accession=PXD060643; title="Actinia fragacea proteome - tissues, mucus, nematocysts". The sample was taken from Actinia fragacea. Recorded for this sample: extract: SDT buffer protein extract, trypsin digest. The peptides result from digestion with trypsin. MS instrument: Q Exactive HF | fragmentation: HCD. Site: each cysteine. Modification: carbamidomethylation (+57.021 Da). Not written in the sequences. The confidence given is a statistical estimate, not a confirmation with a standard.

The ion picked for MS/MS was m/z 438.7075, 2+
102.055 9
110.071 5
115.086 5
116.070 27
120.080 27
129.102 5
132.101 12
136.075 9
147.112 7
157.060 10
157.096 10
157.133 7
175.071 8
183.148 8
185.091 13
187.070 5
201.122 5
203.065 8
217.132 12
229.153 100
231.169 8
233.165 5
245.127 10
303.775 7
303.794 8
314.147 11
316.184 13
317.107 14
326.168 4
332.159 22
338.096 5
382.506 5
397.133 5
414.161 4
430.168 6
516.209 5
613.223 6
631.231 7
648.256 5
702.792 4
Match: SDNPFSPI (99%)
Precursor error: -2.3 ppm
Neutral mass: 875.400 Da
Peptide ends: one end was not made by the enzyme
Order not fixed by the main ion series: S1-D2
Peak labels: 132.101 = y1 +I, 229.153 = y2 +P, 316.184 = y3 +S, 203.065 = b2 +SD, 317.107 = b3 +N, 414.161 = b4 +P, 648.256 = b6 +FS, 397.133 = b4-NH3, 631.231 = b6-NH3, 175.071 = a2, 157.096 = int SP-CO, 185.091 = int SP, 217.132 = int PF-CO, 245.127 = int PF, 314.147 = int PFS-H2O, 332.159 = int PFS, 120.080 = immonium F